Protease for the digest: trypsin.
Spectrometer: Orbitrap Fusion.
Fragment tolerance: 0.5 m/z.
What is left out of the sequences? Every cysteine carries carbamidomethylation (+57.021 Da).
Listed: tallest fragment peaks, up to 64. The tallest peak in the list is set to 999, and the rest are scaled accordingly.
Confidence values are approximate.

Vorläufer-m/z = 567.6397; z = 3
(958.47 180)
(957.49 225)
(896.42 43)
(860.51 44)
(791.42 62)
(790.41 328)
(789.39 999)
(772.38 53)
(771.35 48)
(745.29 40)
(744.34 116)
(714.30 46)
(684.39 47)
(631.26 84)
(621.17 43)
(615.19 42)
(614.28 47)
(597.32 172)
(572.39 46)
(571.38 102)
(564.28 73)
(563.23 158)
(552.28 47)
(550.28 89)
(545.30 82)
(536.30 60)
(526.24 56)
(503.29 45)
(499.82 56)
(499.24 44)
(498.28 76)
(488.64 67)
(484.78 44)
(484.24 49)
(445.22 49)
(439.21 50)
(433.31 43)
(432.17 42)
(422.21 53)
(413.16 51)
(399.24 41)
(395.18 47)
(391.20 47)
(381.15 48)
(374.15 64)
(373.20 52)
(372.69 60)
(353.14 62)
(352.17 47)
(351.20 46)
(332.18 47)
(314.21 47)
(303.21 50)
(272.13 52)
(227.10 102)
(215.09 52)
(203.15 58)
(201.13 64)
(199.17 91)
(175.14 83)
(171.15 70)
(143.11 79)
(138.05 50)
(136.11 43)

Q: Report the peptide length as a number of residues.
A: The peptide is 16 residues long.

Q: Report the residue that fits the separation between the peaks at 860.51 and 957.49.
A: The gap is 96.98, which matches proline (P), residue mass 97.05.

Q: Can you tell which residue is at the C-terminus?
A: Arginine, i.e. R.

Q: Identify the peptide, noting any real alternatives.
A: VAELLAM(+15.99)PAPEFIGAR [secure]

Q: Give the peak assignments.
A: {"143.11": "a2+", "171.15": "b2+", "175.14": "y1+", "272.13": "a3+", "303.21": "y3+", "399.24": "y4-NH3+", "413.16": "b4+", "526.24": "b5+", "545.30": "y5-H2O+", "563.23": "y5+", "564.28": "y5+ 13C", "597.32": "b6+", "744.34": "b7+", "745.29": "b7+ 13C", "771.35": "y7-H2O+", "772.38": "y7-NH3+", "789.39": "y7+", "790.41": "y7+ 13C", "860.51": "y8+", "957.49": "y9+"}

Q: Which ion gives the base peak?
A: Ion: y7+. m/z: 789.39. Corresponds to the last 7 residues (PEFIGAR), charge 1+.

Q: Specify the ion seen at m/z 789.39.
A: m/z 789.39 is assigned as y7+, that is, the last 7 residues (PEFIGAR), charge 1+.